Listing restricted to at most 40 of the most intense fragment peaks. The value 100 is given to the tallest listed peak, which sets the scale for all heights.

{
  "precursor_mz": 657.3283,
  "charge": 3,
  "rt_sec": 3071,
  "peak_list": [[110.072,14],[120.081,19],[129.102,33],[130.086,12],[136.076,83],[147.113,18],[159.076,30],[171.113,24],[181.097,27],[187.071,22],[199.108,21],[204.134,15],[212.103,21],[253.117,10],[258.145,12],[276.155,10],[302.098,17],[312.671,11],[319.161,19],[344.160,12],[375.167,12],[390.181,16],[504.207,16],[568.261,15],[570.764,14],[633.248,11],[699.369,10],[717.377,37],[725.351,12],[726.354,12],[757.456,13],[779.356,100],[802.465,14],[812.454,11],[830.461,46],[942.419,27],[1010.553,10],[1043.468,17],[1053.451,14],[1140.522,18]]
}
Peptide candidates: {"KLDTTTGLPTYPNYEEK": "99%"}
Mods: none | Chemical formula: C88H136N20O31 | Calculated monoisotopic mass: 1968.9680 Da | Error: -2.5 ppm | Explained intensity: 78% | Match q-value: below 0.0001 | Measured neutral mass: 1968.963 Da
Annotation:
- 779.356: y6
- 136.076: imm(Y)
- 830.461: b8
- 717.377: b7
- 129.102: y1-H2O
- 159.076: TG internal
- 942.419: y7
- 181.097: PT-H2O internal
- 171.113: GL internal
- 199.108: PT internal
- 212.103: PN internal
- 1140.522: y9
- 147.113: y1
- 1043.468: y8
- 390.181: y6++
- 504.207: PNYE internal
- 568.261: y4
- 570.764: y9++
- 802.465: a8
- 130.086: y1-NH3
- 375.167: YPN internal
- 258.145: y2-H2O
- 812.454: b8-H2O
- 633.248: PNYEE internal
- 1010.553: b10-H2O
- 699.369: b7-H2O
- 276.155: y2

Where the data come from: The material is from Drosophila melanogaster. Cleavage enzyme: trypsin. Mass spectrometer: Q Exactive. Fragmentation method: HCD.